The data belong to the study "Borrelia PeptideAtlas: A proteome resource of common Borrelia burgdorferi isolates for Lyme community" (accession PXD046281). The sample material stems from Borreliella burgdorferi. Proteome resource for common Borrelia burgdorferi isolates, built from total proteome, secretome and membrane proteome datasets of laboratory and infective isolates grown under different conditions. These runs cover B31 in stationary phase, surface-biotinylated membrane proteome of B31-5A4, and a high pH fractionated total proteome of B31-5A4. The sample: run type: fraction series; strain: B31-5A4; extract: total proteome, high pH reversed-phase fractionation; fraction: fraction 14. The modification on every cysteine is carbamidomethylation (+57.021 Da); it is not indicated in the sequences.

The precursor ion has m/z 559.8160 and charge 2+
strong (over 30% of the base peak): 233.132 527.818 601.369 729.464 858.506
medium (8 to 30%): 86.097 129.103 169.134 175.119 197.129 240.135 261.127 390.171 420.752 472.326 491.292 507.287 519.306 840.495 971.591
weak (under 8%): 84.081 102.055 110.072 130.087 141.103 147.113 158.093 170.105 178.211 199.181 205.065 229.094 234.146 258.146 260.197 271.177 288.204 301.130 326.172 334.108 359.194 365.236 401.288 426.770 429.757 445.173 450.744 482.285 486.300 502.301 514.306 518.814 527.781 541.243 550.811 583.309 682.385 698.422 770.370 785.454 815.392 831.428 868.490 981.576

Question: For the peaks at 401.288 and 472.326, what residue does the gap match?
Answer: A residue mass of 71.037, that of alanine (A), matches the observed gap of 71.038.

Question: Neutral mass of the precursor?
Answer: The m/z less the proton mass (1.00728), all multiplied by 2, is 1117.617 Da.

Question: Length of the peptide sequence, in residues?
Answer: Residues: 9.

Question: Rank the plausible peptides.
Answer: {"M(+15.99)IEKEAIIR": 0.99}

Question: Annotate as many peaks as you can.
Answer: {"175.12": "y1", "288.20": "y2", "401.29": "y3", "472.33": "y4", "601.37": "y5", "729.46": "y6", "365.24": "y6++", "858.51": "y7", "429.76": "y7++", "971.59": "y8", "486.30": "y8++", "261.13": "b2", "390.17": "b3", "831.43": "b7", "158.09": "y1-NH3", "271.18": "y2-NH3", "840.50": "y7-H2O", "420.75": "y7-H2O++", "197.13": "b2-CH4SO", "326.17": "b3-CH4SO", "583.31": "b5-CH4SO", "233.13": "a2", "527.82": "p-CH4SO++", "550.81": "p-H2O++", "240.14": "internal EK-H2O", "258.15": "internal EK", "84.08": "imm. K-NH3", "86.10": "imm. L/I", "102.06": "imm. E"}

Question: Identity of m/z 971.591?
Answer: The ion at m/z 971.591 is y8, corresponding to the last 8 residues (IEKEAIIR), charge 1+.

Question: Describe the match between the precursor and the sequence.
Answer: The expected m/z is 559.8155, making the error +0.8 ppm.

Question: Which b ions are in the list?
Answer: b2, b3 and b7.

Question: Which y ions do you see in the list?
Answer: y1, y2, y3, y4, y5, y6, y7 and y8.